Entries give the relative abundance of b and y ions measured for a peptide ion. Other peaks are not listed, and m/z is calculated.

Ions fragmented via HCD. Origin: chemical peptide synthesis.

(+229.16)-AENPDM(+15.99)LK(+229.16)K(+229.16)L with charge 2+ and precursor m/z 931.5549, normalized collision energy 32
301.207 42 b1
430.250 83 b2
489.360 26 y2
544.293 100 b3
553.872 37 y5^2
641.346 12 b4
659.912 28 y7^2
687.379 15 b8^2
716.934 22 y8^2
756.373 88 b5
781.455 12 y9^2
846.618 22 y3
866.008 55 b9^2
959.702 10 y4
1016.492 7 b7
1106.737 31 y5
1318.817 21 y7
1432.860 10 y8

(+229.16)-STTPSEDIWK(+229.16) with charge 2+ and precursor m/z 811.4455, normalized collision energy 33
317.202 52 b1
376.276 95 y1
418.250 61 b2
519.298 100 b3
552.300 4 y7^2
562.355 83 y2
602.824 1 y8^2
675.439 80 y3
703.382 9 b5
790.466 21 y4
832.425 13 b6
919.509 7 y5
947.452 81 b7
1006.541 7 y6
1060.536 24 b8
1103.593 64 y7
1204.641 12 y8
1246.615 10 b9
1305.689 10 y9

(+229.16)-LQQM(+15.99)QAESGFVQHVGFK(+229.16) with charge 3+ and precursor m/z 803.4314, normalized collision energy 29
343.254 9 b1
376.276 26 y1
408.750 16 y5^2
471.313 10 b2
472.779 2 y6^2
522.314 2 y7^2
523.344 11 y2
580.366 100 y3
599.371 10 b3
624.359 2 y9^2
667.875 2 y10^2
679.434 47 y4
746.407 7 b4
816.493 33 y5
865.430 7 b13^2
874.465 10 b5
914.964 5 b14^2
944.552 12 y6
945.503 9 b6
1043.620 5 y7
1074.545 9 b7
1161.577 4 b8
1218.599 10 b9
1247.710 2 y9
1365.667 11 b10
1464.735 10 b11
1592.794 9 b12

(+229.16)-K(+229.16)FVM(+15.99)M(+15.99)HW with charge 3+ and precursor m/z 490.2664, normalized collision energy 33
205.097 59 y1
294.218 11 b1^2
342.156 37 y2
367.752 17 b2^2
417.286 73 b3^2
489.191 2 y3
490.804 100 b4^2
564.322 43 b5^2
632.851 17 b6^2
833.565 4 b3

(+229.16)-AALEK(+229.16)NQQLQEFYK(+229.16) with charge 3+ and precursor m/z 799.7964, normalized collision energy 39
301.207 57 b1
372.244 58 b2
376.276 87 y1
485.328 33 b3
486.318 23 b5^2
539.339 64 y2
543.340 35 b6^2
607.369 54 b7^2
614.371 38 b4
671.398 100 b8^2
686.407 59 y3
727.940 52 b9^2
791.969 40 b10^2
815.450 54 y4
856.491 45 b11^2
892.509 8 y10^2
930.025 13 b12^2
943.509 33 y5
957.030 5 y11^2
971.629 5 b5
1011.557 5 b13^2
1013.572 9 y12^2
1049.091 5 y13^2
1056.593 26 y6
1184.651 12 y7
1213.730 3 b7
1341.789 7 b8

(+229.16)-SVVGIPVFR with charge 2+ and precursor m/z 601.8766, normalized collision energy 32
175.119 40 y1
317.202 18 b1
322.187 2 y2
416.271 22 b2
515.339 17 b3
518.309 22 y4
572.361 43 b4
631.393 4 y5
685.445 100 b5
688.414 29 y6
782.497 4 b6
787.482 31 y7
881.566 32 b7
886.551 32 y8
1028.634 17 b8

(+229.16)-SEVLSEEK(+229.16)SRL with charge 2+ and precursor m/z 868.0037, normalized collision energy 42
288.203 8 y2
317.202 41 b1
375.235 7 y3
446.245 100 b2
545.313 42 b3
658.397 33 b4
732.493 16 y4
745.429 11 b5
802.456 11 b10^2
861.536 14 y5
874.472 9 b6
990.578 6 y6
1003.515 13 b7
1077.610 24 y7
1190.694 11 y8
1289.763 12 y9
1447.804 11 b9

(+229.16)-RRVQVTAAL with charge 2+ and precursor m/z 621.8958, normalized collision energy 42
132.102 74 y1
203.139 82 y2
274.176 8 y3
385.253 61 b4^2
386.271 16 b1
434.788 18 b5^2
485.311 84 b6^2
520.830 100 b7^2
556.349 55 b8^2
641.441 8 b3
857.520 24 y8
1040.653 13 b7

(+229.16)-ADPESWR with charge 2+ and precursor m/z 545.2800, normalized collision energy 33
175.119 13 y1
301.207 4 b1
361.198 2 y2
416.234 100 b2
448.230 14 y3
513.287 1 b3
642.330 12 b4
674.326 74 y5
729.362 8 b5
789.353 1 y6
915.441 2 b6

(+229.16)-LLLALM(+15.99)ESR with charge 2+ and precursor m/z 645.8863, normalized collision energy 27
175.119 20 y1
262.151 100 y2
343.254 48 b1
391.194 3 y3
456.338 31 b2
538.229 4 y4
569.422 29 b3
640.460 21 b4
651.313 8 y5
722.350 18 y6
753.544 25 b5
835.434 20 y7
900.579 10 b6
948.518 36 y8
1029.622 50 b7
1116.654 9 b8

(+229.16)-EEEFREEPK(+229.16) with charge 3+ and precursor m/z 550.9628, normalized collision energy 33
237.168 9 y2^2
359.213 4 b1
376.276 6 y1
460.737 12 b5^2
473.328 53 y2
488.255 9 b2
517.795 100 y6^2
525.259 7 b6^2
582.317 10 y7^2
589.780 37 b7^2
602.371 5 y3
617.298 46 b3
638.306 2 b8^2
646.838 8 y8^2
731.414 7 y4
764.366 4 b4

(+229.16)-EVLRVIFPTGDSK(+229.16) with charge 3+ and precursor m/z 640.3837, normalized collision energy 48
318.182 1 y4^2
359.213 90 b1
364.237 94 b4^2
376.276 30 y1
413.771 13 b5^2
417.232 3 y6^2
458.281 99 b2
463.308 100 y2
470.313 9 b6^2
543.847 5 b7^2
571.365 49 b3
578.335 8 y3
592.374 2 b8^2
635.356 25 y4
642.898 1 b9^2
671.408 3 b10^2
727.466 10 b4
728.922 6 b11^2
736.404 21 y5
780.969 1 y12^2
833.457 24 y6
939.619 3 b6
980.525 5 y7
1086.687 2 b7
1456.836 2 b11

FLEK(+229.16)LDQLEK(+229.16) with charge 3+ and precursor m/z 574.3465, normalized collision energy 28
261.160 34 b2
309.705 7 y3^2
373.734 5 y4^2
374.234 38 b4^2
376.276 44 y1
390.202 7 b3
430.776 15 b5^2
487.790 5 y6^2
488.289 38 b6^2
505.318 100 y2
552.319 28 b7^2
608.861 15 b8^2
618.402 76 y3
666.419 32 y7^2
730.940 39 y8^2
746.461 38 y4
747.460 29 b4
860.544 9 b5
861.488 37 y5
974.572 7 y6
975.571 17 b6

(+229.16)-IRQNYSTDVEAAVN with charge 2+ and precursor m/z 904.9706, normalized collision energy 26
133.061 4 y1
232.129 7 y2
303.166 2 y3
374.203 2 y4
503.246 1 y5
602.314 2 y6
604.317 20 b8^2
653.851 5 b9^2
718.373 19 b10^2
753.891 37 b11^2
789.410 100 b12^2
838.944 72 b13^2
904.520 22 b5
1207.627 2 b8
1306.695 1 b9
1435.738 1 b10
1577.812 1 b12